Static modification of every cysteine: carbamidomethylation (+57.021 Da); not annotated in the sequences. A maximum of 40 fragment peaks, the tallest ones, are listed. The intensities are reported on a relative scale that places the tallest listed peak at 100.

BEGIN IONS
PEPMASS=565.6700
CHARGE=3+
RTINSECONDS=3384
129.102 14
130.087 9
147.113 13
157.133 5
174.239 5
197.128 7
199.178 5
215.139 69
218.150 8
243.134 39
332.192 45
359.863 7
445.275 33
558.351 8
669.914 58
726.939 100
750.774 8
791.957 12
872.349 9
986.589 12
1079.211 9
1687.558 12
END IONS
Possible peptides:
* LENPVRPFLAILGGAK | 99%
PTMs: none; Formula: C79H131N21O20; Bond coverage: 6 of 15; From protein: Phosphoglycerate kinase 2 (PGK2, P07205); Residues: 201-216; Observed mass: 1693.988 Da; Residues whose order the peaks leave open: L1-E2, P4-I11
Peaks accounted for:
m/z 726.94: y14++
m/z 215.14: a2
m/z 669.91: y13++
m/z 332.19: y4
m/z 243.13: b2
m/z 445.28: y5
m/z 129.10: y1-H2O
m/z 147.11: y1
m/z 130.09: y1-NH3
m/z 218.15: y2
m/z 197.13: internal-PV

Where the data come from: This one is from Homo sapiens. Fragmentation was done with HCD.